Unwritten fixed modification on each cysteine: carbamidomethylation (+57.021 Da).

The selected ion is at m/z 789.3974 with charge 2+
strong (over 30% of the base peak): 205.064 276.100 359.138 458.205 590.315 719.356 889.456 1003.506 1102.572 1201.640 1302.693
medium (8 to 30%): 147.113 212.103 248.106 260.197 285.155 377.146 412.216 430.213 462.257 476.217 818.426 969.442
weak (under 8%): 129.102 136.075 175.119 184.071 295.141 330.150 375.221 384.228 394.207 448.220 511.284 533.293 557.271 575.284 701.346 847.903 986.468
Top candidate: M[Oxidation]GATVVNAVEGASDLK (99%)
Modifications: oxidation on M1
Molecular formula: C65H112N18O25S
Monoisotopic mass: 1576.7767 Da
Intensity explained: 91%
Backbone bonds with an ion: 14 of 15
Species: Amycolatopsis mediterranei
Order taken from the database: M1-G2
Peak identities: 147.113 -> y1, 260.197 -> y2, 375.221 -> y3, 462.257 -> y4, 533.293 -> y5, 590.315 -> y6, 719.356 -> y7, 818.426 -> y8, 889.456 -> y9, 1003.506 -> y10, 1102.572 -> y11, 1201.640 -> y12, 1302.693 -> y13, 205.064 -> b2, 276.100 -> b3, 377.146 -> b4, 476.217 -> b5, 575.284 -> b6, 129.102 -> y1-H2O, 701.346 -> y7-H2O, 986.468 -> y10-NH3, 212.103 -> b3-CH4SO, 359.138 -> b4-H2O, 412.216 -> b5-CH4SO, 458.205 -> b5-H2O, 511.284 -> b6-CH4SO, 557.271 -> b6-H2O, 248.106 -> a3, 448.220 -> a5, 285.155 -> internal VNA

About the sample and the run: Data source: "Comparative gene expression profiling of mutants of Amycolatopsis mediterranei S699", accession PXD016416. Origin (species): Amycolatopsis mediterranei S699. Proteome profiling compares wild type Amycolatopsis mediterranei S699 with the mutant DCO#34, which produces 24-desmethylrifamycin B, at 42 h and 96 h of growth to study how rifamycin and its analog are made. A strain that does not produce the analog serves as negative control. Cells lysed in SDS/DTT buffer with heat-freeze cycles and bead beating, acetone/TCA precipitation, trypsin digestion (in-solution or in-gel), nanoLC C18 reversed-phase with data-dependent MS/MS on an Orbitrap. Sample details: material: cells. The proteins had been digested by trypsin. Instrument of acquisition: Q Exactive.